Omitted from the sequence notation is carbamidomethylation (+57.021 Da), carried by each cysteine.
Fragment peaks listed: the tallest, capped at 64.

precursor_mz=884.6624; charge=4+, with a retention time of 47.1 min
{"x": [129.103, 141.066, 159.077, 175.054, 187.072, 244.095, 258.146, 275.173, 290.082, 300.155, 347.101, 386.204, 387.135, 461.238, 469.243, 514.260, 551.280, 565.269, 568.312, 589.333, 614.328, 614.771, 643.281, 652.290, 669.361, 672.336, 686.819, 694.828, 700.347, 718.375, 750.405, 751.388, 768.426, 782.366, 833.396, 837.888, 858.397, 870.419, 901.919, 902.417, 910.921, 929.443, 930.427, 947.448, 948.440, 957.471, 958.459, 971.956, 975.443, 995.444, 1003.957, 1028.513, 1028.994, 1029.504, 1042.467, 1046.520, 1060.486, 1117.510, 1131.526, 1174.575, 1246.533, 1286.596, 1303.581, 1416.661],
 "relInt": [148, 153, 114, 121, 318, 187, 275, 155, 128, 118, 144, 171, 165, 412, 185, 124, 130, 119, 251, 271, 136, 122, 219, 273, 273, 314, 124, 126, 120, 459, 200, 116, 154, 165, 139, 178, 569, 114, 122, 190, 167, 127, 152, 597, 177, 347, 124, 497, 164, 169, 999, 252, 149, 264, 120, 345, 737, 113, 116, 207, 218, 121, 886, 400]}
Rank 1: EGTLREDVCADGLLGEEQM[Oxidation]IEQVNDEKGEQK
Posterior probability: 98%
Could also be: none
Mods: oxidation on M19
Calculated mass: 3534.6090 Da
Mass error: +3.2 ppm
Backbone bonds with an ion: 18 of 30
Neutral mass: 3534.620 Da
Annotation: y1-18 = 129.103, a2 = 159.077, b2 = 187.072, ADG internal = 244.095, y2-17 = 258.146, y2 = 275.173, LGE internal = 300.155, CAD internal = 347.101, y3-18 = 386.204, y4 = 461.238, y5 = 589.333, b11-18(2+) = 614.771, b12-18(2+) = 643.281, b12(2+) = 652.290, y12-17(2+) = 700.347, y6 = 718.375, y13(2+) = 782.366, y7 = 833.396, y14-17(2+) = 837.888, b16(2+) = 858.397, y15-18(2+) = 901.919, y15-17(2+) = 902.417, y15(2+) = 910.921, y8-18 = 929.443, y8-17 = 930.427, y8 = 947.448, y17-64(2+) = 971.956, y16(2+) = 975.443, y17-17(2+) = 995.444, y17(2+) = 1003.957, y9-18 = 1028.513, y9-17 = 1029.504, b9-18 = 1042.467, y9 = 1046.520, b9 = 1060.486, b10 = 1131.526, y10 = 1174.575, b11 = 1246.533, y11-17 = 1286.596, b12 = 1303.581, b13 = 1416.661

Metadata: Sample organism: Homo sapiens. Precursor fragmentation: HCD.